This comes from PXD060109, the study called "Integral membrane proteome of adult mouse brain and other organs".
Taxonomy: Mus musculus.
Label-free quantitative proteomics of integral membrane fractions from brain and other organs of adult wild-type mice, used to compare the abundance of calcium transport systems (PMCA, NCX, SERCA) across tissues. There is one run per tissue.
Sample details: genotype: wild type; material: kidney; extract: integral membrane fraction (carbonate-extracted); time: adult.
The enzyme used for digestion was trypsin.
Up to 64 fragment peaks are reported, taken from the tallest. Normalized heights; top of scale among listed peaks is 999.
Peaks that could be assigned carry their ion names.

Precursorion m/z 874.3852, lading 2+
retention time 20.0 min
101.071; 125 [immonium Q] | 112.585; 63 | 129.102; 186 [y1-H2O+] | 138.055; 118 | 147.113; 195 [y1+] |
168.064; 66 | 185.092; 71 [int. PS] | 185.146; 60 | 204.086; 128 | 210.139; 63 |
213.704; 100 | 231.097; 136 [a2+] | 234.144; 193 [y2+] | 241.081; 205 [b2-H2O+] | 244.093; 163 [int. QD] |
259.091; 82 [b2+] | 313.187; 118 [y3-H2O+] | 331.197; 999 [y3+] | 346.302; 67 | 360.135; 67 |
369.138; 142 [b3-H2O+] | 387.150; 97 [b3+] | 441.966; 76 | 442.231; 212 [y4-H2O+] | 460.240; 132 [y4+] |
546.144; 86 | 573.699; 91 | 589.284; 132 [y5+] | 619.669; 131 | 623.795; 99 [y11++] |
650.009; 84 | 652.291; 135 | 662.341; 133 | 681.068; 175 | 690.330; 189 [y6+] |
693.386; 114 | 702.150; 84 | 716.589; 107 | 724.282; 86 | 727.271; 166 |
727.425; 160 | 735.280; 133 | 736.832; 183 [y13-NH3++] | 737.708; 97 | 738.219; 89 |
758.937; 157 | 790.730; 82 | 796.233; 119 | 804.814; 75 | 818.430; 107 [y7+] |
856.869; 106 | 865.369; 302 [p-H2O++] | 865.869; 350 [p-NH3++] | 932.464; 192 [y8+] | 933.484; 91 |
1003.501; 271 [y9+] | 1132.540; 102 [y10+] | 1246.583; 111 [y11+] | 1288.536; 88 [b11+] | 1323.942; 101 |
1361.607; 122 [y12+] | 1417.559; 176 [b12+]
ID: EEQDNEANKTEEPSK
Confidence: 99%
Formula: C69H110N20O33
Explained intensity: 62%
Cleavages seen: 13 of 14
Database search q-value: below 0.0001
Protein match: Broad substrate specificity ATP-binding cassette transporter ABCG2 (Abcg2, Q7TMS5)
Protein positions: 309-323
Neutral mass: 1746.756 Da